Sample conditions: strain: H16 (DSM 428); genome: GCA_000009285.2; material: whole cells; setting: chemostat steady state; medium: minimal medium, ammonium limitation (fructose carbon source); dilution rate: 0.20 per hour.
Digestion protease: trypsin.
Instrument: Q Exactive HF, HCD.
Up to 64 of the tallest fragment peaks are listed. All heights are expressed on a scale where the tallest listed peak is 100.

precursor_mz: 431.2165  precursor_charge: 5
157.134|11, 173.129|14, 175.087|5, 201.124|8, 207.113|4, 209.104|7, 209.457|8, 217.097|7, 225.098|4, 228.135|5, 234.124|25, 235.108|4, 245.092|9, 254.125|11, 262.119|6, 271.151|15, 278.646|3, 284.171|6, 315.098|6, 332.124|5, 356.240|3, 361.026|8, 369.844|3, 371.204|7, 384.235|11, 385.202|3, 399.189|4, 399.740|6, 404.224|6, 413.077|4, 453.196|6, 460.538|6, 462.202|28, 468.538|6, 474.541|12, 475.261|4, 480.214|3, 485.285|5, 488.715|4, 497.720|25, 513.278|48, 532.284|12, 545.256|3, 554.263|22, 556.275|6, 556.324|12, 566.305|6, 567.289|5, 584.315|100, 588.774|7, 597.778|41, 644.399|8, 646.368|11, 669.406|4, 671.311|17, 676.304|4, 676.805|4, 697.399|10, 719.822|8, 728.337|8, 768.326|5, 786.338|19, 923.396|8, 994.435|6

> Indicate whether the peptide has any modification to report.
None to report.

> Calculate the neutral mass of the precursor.
Neutral mass = 5 × (m/z − 1.00728) = 2151.046 Da.

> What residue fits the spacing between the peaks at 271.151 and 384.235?
gap=113.084; residue=leucine or isoleucine (L/I); residue mass=113.084

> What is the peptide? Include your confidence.
1) NRIEAINFSLAHDDGQSHK (very high)

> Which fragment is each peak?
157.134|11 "unassigned", 173.129|14 "int SL-CO", 175.087|5 "unassigned", 201.124|8 "int SL", 207.113|4 "int FS-CO", 209.104|7 "int AH", 209.457|8 "unassigned", 217.097|7 "int FS-H2O", 225.098|4 "int SH", 228.135|5 "int IN", 234.124|25 "int NF-CO", 235.108|4 "int FS", 245.092|9 "unassigned", 254.125|11 "b2-NH3", 262.119|6 "int NF", 271.151|15 "b2", 278.646|3 "y5++", 284.171|6 "y2", 315.098|6 "unassigned", 332.124|5 "unassigned", 356.240|3 "a3", 361.026|8 "unassigned", 369.844|3 "y10+++", 371.204|7 "y3", 384.235|11 "b3", 385.202|3 "unassigned", 399.189|4 "unassigned", 399.740|6 "unassigned", 404.224|6 "unassigned", 413.077|4 "unassigned", 453.196|6 "y8-H2O++", 460.538|6 "unassigned", 462.202|28 "y8++", 468.538|6 "unassigned", 474.541|12 "unassigned", 475.261|4 "unassigned", 480.214|3 "unassigned", 485.285|5 "a4", 488.715|4 "y9-H2O++", 497.720|25 "y9++", 513.278|48 "b4", 532.284|12 "unassigned", 545.256|3 "y10-H2O++", 554.263|22 "y10++", 556.275|6 "unassigned", 556.324|12 "a5", 566.305|6 "b5-H2O", 567.289|5 "b5-NH3", 584.315|100 "b5", 588.774|7 "y11-H2O++", 597.778|41 "y11++", 644.399|8 "unassigned", 646.368|11 "unassigned", 669.406|4 "a6", 671.311|17 "y6", 676.304|4 "unassigned", 676.805|4 "unassigned", 697.399|10 "b6", 719.822|8 "y13-NH3++", 728.337|8 "y13++", 768.326|5 "y7-H2O", 786.338|19 "y7", 923.396|8 "y8", 994.435|6 "y9"

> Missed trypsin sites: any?
1 left uncut: after R2.

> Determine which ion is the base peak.
Peak at m/z 584.315, assigned b5: the first 5 residues (NRIEA), charge 1+.

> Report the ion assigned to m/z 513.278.
m/z 513.278, ion b4, the first 4 residues (NRIE), charge 1+.